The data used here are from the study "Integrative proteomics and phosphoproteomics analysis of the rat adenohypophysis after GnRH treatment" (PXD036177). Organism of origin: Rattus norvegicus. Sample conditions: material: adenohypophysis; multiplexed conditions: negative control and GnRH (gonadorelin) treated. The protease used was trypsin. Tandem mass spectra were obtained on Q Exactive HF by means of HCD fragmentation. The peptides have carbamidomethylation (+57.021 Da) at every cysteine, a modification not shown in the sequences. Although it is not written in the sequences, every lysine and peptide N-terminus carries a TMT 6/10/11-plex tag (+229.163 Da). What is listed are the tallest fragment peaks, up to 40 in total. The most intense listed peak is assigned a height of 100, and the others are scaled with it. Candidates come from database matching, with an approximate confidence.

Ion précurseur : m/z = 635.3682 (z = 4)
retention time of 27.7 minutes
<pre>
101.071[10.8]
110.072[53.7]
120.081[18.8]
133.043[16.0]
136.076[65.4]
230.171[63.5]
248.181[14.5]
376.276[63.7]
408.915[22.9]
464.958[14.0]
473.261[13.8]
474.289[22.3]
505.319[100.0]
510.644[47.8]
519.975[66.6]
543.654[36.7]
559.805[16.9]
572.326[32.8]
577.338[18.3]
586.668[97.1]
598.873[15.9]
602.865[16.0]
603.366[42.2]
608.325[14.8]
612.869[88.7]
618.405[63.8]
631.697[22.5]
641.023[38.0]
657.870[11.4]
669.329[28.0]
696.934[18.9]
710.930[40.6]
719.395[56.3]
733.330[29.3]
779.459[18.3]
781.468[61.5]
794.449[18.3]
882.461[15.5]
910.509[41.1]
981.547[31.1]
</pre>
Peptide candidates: {"VLQCHKPVHAEYLEK": 0.99}
Modified residues: only the fixed ones
Formula: C107[13C]12H191N26[15N]3O29S
Bond coverage: 8 of 14
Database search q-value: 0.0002
Neutral mass: 2537.444 Da
Explained peaks:
<pre>
101.071[10.8] [immonium Q]
110.072[53.7] [immonium H]
120.081[18.8] [n/a]
133.043[16.0] [immonium C(cam)]
136.076[65.4] [immonium Y]
230.171[63.5] [cleaved tag]
248.181[14.5] [n/a]
376.276[63.7] [y1]
408.915[22.9] [b6^3]
464.958[14.0] [n/a]
473.261[13.8] [n/a]
474.289[22.3] [b8^3]
505.319[100.0] [y2]
510.644[47.8] [n/a]
519.975[66.6] [b9^3]
543.654[36.7] [b10^3]
559.805[16.9] [y7^2]
572.326[32.8] [n/a]
577.338[18.3] [n/a]
586.668[97.1] [b11^3]
598.873[15.9] [n/a]
602.865[16.0] [n/a]
603.366[42.2] [n/a]
608.325[14.8] [n/a]
612.869[88.7] [b6^2]
618.405[63.8] [y3]
631.697[22.5] [n/a]
641.023[38.0] [b12^3]
657.870[11.4] [y9^2]
669.329[28.0] [n/a]
696.934[18.9] [n/a]
710.930[40.6] [b8^2]
719.395[56.3] [n/a]
733.330[29.3] [n/a]
779.459[18.3] [b9^2]
781.468[61.5] [y4]
794.449[18.3] [n/a]
882.461[15.5] [n/a]
910.509[41.1] [y5]
981.547[31.1] [y6]
</pre>